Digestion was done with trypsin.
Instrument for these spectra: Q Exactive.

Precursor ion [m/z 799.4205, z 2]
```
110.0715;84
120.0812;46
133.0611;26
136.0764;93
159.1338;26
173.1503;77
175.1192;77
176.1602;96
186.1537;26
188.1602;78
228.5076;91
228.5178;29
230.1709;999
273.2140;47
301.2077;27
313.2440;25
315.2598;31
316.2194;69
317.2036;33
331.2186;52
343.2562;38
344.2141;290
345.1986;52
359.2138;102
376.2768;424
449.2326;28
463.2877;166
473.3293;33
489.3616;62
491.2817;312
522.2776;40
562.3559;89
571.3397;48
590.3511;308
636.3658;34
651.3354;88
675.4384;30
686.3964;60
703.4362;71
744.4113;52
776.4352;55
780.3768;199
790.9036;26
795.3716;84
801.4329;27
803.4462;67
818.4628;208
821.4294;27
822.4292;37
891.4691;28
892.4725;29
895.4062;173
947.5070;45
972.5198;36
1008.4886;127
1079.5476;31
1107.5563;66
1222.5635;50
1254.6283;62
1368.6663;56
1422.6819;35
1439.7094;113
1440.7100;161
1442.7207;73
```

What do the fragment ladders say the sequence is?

Precursor: m/z 799.4205; charge: 2+; neutral mass: 1596.826 Da.

y series | from C-terminus | start H2O + H+ (19.018):
y1 376.2768: +357.2590 = K(+229.16)
y3 651.3354: +275.0586 = a gap, perhaps C(+57.02) + D
y4 780.3768: +129.0414 = E
y5 895.4062: +115.0294 = D
y6 1008.4886: +113.0824 = L/I
y8 1254.6283: +246.1397 = a gap, perhaps F + V
Last y ion to MH+: 343.21 = N with the terminal +229.16

In the b series, reading runs from the N-terminus and begins at a proton (1.007):
b1 344.2141: +343.2068 = N with the terminal +229.16
b2 491.2817: +147.0676 = F
b3 590.3511: +99.0694 = V
b4 703.4362: +113.0851 = L/I
b5 818.4628: +115.0266 = D
b6 947.5070: +129.0442 = E
b8 1222.5635: +275.0565 = a gap, perhaps C(+57.02) + D
Gap between the last b ion and the whole peptide (MH+, less water): 357.26 = K(+229.16)

The steps fix [TMT6plex]-NFVLDE(275.0565 Da)K[TMT6plex], where a mass stands for residues that they leave open. Mass does not tell L from I, so L stands for either.

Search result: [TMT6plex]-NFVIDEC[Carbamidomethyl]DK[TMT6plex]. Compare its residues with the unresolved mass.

- C[Carbamidomethyl]D: calculated 275.058, observed 275.0565
The whole peptide comes to 1596.822 Da, against 1596.826 measured.

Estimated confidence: 0.99
Marked peaks:
ion	m/z
y1	376.28
y3	651.34
y4	780.38
y5	895.41
y6	1008.49
y8	1254.63
b1	344.21
b2	491.28
b3	590.35
b4	703.44
b5	818.46
b6	947.51
b8	1222.56
b5-NH3	801.43
a1	316.22
a2	463.29
a3	562.36
a4	675.44
precursor-NH3 2+	790.90
F immonium	120.08
whole tag	230.17